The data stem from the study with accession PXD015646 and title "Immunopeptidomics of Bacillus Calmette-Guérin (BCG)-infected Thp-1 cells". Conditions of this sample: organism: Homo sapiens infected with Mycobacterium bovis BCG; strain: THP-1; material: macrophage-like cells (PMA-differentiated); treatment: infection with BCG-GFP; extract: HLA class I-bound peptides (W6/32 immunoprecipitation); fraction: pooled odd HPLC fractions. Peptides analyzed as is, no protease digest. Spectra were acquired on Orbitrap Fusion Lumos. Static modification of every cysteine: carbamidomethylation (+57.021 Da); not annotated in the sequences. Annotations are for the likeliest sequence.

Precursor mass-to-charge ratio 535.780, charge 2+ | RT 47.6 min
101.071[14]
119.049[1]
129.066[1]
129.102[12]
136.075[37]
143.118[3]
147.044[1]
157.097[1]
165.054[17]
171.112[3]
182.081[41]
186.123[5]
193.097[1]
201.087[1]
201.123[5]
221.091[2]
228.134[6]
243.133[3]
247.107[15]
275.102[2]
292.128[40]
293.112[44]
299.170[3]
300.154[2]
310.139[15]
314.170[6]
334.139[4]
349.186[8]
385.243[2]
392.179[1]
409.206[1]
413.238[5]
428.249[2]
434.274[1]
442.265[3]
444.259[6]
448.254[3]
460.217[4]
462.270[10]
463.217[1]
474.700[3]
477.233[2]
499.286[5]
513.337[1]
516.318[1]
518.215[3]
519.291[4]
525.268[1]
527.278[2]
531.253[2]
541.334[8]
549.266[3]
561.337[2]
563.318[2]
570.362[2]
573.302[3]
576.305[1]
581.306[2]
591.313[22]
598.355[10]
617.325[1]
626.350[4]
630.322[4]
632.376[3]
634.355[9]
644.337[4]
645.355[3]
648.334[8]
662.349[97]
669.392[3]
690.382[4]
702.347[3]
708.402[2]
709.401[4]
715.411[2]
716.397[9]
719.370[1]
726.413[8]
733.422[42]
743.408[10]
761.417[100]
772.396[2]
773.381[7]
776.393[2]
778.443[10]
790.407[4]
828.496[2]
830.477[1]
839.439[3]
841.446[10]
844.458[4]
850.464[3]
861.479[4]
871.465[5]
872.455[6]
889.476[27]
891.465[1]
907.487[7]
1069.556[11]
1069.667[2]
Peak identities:
b7 761.417
b6 662.349
y2-NH3 293.112
a7 733.422
y1 182.081
y2-H2O 292.128
immonium Y 136.075
b8 889.476
b5 591.313
y2 310.139
immonium Q 101.071
b4 462.270
b7-H2O 743.408
a6 634.355
b3 349.186
y8 907.487
b8-NH3 872.455
internal LEA 314.170
internal VQ 228.134
b4-H2O 444.259
b8-H2O 871.465
internal LEAV 413.238
internal GK 186.123
a8 861.479
b6-H2O 644.337
b5-H2O 573.302
internal AV-CO 143.118
internal AV 171.112
y7 850.464
internal AVQ 299.170
internal LE 243.133
internal KLEA 442.265
a5 563.318
b2 221.091
internal GKLE 428.249
internal EAV 300.154
a4 434.274
y4-NH3 463.217
internal EA 201.087
y3 409.206
y3-NH3 392.179
a2 193.097
Proposed sequence: YGKLEAVQY
Certainty: 99%
PTMs: none
Share of listed intensity explained: 72%
Bonds covered: 8 of 8
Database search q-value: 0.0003
Protein match: Cystatin-A (CSTA, P01040)
Measured neutral mass: 1069.545 Da
Stretches of unproven order: none